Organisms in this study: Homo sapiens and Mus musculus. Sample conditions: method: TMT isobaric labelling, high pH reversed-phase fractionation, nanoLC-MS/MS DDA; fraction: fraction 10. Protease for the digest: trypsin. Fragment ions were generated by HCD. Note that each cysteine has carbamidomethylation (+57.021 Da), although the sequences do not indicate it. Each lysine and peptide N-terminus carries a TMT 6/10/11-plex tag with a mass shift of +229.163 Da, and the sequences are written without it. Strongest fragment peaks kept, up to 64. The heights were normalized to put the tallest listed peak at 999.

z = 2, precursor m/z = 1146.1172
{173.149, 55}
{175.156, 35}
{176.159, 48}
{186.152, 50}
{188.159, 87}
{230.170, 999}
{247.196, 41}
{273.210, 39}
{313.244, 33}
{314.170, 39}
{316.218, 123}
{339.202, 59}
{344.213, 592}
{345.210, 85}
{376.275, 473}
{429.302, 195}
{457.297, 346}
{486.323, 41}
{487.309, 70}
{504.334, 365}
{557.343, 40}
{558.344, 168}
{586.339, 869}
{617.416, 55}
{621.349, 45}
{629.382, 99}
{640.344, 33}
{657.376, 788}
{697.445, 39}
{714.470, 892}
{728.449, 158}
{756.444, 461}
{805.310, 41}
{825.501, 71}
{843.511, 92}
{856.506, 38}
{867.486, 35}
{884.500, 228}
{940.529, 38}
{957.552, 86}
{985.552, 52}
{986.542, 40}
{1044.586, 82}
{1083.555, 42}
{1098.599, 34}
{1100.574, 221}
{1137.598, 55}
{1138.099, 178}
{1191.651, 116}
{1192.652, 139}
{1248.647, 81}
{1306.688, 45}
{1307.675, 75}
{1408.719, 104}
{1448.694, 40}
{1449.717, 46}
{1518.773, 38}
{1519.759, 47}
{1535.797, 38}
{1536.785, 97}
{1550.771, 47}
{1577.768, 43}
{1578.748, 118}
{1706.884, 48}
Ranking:
1) NLEAVQTDFSNEPLQK (almost certain)
Modified residues: only the fixed ones | Molecular formula: C95[13C]8H165N23[15N]2O33 | Mass error: -0.5 ppm | Matched intensity: 84% | Taxon: Mus musculus
Peak identities: [(230.17, "cleaved tag"), (714.47, "y4"), (586.34, "b3"), (657.38, "b4"), (344.21, "b1"), (376.28, "y1"), (756.44, "b5"), (504.33, "y2"), (457.30, "b2"), (884.50, "b6"), (1100.57, "b8"), (429.30, "a2"), (558.34, "a3"), (728.45, "a5"), (1192.65, "y8 M+1"), (316.22, "a1"), (1191.65, "y8"), (629.38, "a4"), (843.51, "y5"), (957.55, "y6"), (1044.59, "y7"), (825.50, "y5-H2O"), (487.31, "y2-NH3"), (339.20, "internal PLQ"), (617.42, "y3"), (1137.60, "precursor-NH3++"), (985.55, "b7"), (1306.69, "y9"), (1577.77, "b12"), (1083.56, "b8-NH3"), (486.32, "y2-H2O"), (314.17, "internal LEA"), (697.45, "y4-NH3"), (1535.80, "y11"), (940.53, "y6-NH3"), (856.51, "a6"), (1518.77, "y11-NH3"), (867.49, "b6-NH3"), (640.34, "b4-NH3")]